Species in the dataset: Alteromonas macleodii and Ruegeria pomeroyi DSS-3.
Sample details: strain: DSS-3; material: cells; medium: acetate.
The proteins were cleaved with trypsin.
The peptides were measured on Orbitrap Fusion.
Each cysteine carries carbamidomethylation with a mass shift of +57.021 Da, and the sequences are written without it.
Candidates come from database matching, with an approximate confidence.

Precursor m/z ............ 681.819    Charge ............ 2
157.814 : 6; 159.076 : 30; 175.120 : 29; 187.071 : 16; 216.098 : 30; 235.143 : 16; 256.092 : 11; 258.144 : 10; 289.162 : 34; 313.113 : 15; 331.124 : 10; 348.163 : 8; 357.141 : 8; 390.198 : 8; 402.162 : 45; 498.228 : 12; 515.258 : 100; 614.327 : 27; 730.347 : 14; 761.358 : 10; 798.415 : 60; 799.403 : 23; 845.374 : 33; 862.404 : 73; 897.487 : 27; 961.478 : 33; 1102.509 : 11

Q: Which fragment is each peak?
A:
* 175.120 = y1 +R
* 289.162 = y2 +N
* 515.258 = y4 +PE
* 614.327 = y5 +V
* 761.358 = y6 +M(+15.99)
* 862.404 = y7 +T
* 961.478 = y8 +V
* 187.071 = b2 +DA
* 331.124 = b4 +SG
* 402.162 = b5 +A
* 498.228 = y4-NH3
* 798.415 = y7-CH4SO
* 845.374 = y7-NH3
* 256.092 = b3-H2O
* 313.113 = b4-H2O
* 159.076 = a2
* 216.098 = ASG internal

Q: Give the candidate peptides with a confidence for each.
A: DASGAVTM(+15.99)VPENR [very strong, 99%]

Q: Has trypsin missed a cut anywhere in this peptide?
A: It has none.

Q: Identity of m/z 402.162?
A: m/z 402.162 corresponds to b5, i.e. the first 5 residues (DASGA), charge 1+.

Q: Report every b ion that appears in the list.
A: b2, b4 and b5.